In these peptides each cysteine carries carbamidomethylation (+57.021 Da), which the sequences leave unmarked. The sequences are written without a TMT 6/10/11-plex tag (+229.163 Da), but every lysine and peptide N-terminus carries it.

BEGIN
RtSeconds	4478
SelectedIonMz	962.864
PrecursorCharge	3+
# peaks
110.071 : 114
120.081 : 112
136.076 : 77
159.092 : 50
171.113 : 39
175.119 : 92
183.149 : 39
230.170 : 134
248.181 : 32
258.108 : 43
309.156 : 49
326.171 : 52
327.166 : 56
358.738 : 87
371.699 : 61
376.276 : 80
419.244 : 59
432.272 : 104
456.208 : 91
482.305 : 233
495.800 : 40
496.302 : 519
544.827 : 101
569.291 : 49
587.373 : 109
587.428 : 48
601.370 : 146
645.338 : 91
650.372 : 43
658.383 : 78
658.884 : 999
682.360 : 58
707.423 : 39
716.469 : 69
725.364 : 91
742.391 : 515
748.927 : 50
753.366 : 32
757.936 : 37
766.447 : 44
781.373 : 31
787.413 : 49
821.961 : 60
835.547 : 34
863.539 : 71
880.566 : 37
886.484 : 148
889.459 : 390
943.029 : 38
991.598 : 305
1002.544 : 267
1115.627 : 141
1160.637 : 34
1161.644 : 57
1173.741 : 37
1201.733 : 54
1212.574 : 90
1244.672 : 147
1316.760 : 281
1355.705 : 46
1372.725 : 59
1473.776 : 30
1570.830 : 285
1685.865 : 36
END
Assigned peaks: y1 +R 175.12, y3 +LM 419.24, y5 +PE 645.34, y6 +P 742.39, y6++ 371.70, y7 +F 889.46, y8 +I 1002.54, y9 +L 1115.63, y10 +E 1244.67, y11 +Q 1372.73, y12 +T 1473.78, y13 +P 1570.83, y14 +D 1685.87, b1 +K 587.43, b2 +E 716.47, b2++ 358.74, b3 +F 863.54, b3++ 432.27, b4 +Q 991.60, b4++ 496.30, b5++ +P 544.83, b6 +L 1201.73, b6++ 601.37, b7 +D 1316.76, b7++ 658.88, b9++ +PT 757.94, b10++ +Q 821.96, b11++ +E 886.48, b12++ +L 943.03, y6-NH3 725.36, y11-NH3 1355.71, b7-NH3++ 650.37, b9-H2O++ 748.93, b16-NH3++ 1161.64, a3 835.55, a6 1173.74, QE internal 258.11, PTQ-H2O internal 309.16, PLD internal 326.17, PTQ internal 327.17, PTQE internal 456.21, PTQEL internal 569.29, immonium F 120.08, intact tag 230.17
Likeliest peptide: KEFQPLDPTQELIFPPELMR
How sure: 99%
Close rivals: none
Modifications: only the fixed ones | Monoisotopic mass: 2885.5767 Da | Share of listed intensity explained: 83% | Bond coverage: 17 of 19 | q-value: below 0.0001 | Protein match: Aldehyde oxidase 3 (Aox3, G3X982) | Taxon: Mus musculus | Precursor neutral mass: 2885.570 Da

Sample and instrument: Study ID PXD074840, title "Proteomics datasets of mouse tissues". Sample origin: Mus musculus. The sample: strain: C57BL/6N; sex: male and female mixed in TMT set. Proteolysis was carried out with trypsin. Spectra were acquired by HCD fragmentation; the instrument was Orbitrap Exploris 240.